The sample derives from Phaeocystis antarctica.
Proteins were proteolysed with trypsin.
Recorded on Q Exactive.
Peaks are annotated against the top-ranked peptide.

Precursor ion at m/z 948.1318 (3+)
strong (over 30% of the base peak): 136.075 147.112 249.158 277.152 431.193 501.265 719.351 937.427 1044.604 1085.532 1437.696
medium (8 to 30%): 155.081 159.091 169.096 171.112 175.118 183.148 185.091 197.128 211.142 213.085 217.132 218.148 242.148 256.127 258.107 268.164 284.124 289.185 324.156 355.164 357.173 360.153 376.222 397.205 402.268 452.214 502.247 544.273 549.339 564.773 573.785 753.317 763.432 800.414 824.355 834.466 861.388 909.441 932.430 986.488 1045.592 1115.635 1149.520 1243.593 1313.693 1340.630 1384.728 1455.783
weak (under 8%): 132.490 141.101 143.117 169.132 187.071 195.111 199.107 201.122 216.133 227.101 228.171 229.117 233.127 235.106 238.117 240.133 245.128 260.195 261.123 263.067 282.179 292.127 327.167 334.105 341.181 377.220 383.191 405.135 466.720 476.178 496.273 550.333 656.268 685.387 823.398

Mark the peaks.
{"y_1 +K": 147.112, "y_2 +A": 218.148, "y_3 +A": 289.185, "y_5 +PD": 501.265, "y_7 +AL": 685.387, "y_8 +D": 800.414, "y_9 +W": 986.488, "y_11 +EQ": 1243.593, "y_12 +P": 1340.630, "y_13 +P": 1437.696, "y_13²⁺": 719.351, "b_2 +FP": 245.128, "b_4 +WA": 502.247, "b_7 +PFD": 861.388, "b_8 +A": 932.430, "y_2-NH3": 201.122, "a_2": 217.132, "DAA internal": 258.107, "ALP internal": 282.179, "PDA internal": 284.124, "PPE internal": 324.156, "ATSP internal": 357.173, "PFD internal": 360.153, "TSPP internal": 383.191, "DALP internal": 397.205, "APFD internal": 431.193, "PPEQ internal": 452.214, "PFDAI internal": 544.273, "PEQWD internal": 656.268, "PPEQWD internal": 753.317, "W immonium": 159.091}

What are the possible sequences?
FPWAPFDAITATSPPEQWDALPDAAK - firm

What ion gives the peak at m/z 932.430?
m/z 932.430 is assigned as b_8, that is, the first 8 residues (FPWAPFDA), charge 1+.

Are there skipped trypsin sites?
There are none.

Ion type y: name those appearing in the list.
y1, y2, y3, y5, y7, y8, y9, y11, y12 and y13.